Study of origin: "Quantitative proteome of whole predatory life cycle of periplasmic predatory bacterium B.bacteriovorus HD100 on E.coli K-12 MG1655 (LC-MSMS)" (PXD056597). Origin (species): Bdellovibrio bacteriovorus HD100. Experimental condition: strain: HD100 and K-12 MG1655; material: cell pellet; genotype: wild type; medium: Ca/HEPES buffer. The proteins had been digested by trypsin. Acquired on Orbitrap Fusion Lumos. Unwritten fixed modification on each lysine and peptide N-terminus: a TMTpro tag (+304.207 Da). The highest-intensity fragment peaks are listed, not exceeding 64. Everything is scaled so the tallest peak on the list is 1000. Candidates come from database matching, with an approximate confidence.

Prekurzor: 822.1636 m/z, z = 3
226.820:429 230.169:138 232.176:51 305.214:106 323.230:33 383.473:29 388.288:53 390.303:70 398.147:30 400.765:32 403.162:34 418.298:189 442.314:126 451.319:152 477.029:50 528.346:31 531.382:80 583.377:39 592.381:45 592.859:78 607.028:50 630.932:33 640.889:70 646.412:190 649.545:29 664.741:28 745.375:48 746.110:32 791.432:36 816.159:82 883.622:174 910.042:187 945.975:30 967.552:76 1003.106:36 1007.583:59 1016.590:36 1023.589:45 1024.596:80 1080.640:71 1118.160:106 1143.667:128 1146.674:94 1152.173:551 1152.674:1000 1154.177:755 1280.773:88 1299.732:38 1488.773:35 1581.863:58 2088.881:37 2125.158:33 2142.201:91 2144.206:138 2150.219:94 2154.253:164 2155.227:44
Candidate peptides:
#1 ILDSKDEGDKK	99%
Chemical formula: C84[13C]28H190N18[15N]8O33; Calculated monoisotopic mass: 2463.4691 Da; Explained intensity: 29%; Bonds covered: 7 of 10; Protein match: Histidine--tRNA ligase (hisS, P60913); Location: 207-217; Organism: Bdellovibrio bacteriovorus
Fragment ions:
y1 +K	451.32
y2 +K	883.62
y2^2	442.31
y5^2 +EGD	592.86
y6 +D	1299.73
y8^2 +SK	910.04
y8^3	607.03
y9^2 +D	967.55
b1 +I	418.30
b2 +L	531.38
b3 +D	646.41
b5^2 +SK	583.38
b6 +D	1280.77
b6^2	640.89
b9 +EGD	1581.86
b9^2	791.43
b10^2 +K	1007.58
a1	390.30
prec-18^3	816.16
tag ion	305.21